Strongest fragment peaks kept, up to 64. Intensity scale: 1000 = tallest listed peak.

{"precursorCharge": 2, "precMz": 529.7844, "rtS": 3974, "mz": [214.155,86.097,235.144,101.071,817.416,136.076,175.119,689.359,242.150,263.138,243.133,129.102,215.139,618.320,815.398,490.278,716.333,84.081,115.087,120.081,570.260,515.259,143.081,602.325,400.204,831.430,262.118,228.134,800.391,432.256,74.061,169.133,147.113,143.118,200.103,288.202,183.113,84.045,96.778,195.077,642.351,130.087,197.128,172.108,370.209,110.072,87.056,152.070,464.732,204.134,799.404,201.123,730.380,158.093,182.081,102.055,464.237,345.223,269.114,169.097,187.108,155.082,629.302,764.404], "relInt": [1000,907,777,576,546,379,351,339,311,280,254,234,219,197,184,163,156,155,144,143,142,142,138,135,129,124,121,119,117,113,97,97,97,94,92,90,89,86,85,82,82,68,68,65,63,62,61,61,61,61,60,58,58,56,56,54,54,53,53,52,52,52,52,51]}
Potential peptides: {"(cam)-ALQAGESGLR": "more likely than not, 65%"}
Precursor neutral mass: 1057.554 Da
Annotated peaks:
84.045 E-H2O immonium
86.097 L/I immonium
101.071 a1
102.055 E immonium
158.093 y1-NH3
172.108 internal-QA-CO
175.119 y1
200.103 internal-QA
214.155 a2
242.150 b2
288.202 y2
345.223 y3
370.209 b3
400.204 y8-H2O²⁺
432.256 y4
618.320 y6
689.359 y7
799.404 y8-H2O
800.391 y8-NH3
817.416 y8

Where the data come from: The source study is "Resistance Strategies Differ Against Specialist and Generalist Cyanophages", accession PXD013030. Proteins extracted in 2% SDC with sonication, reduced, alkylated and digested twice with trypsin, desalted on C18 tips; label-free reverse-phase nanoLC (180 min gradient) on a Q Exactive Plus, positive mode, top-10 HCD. Protease: trypsin. Tandem mass spectra were obtained by HCD.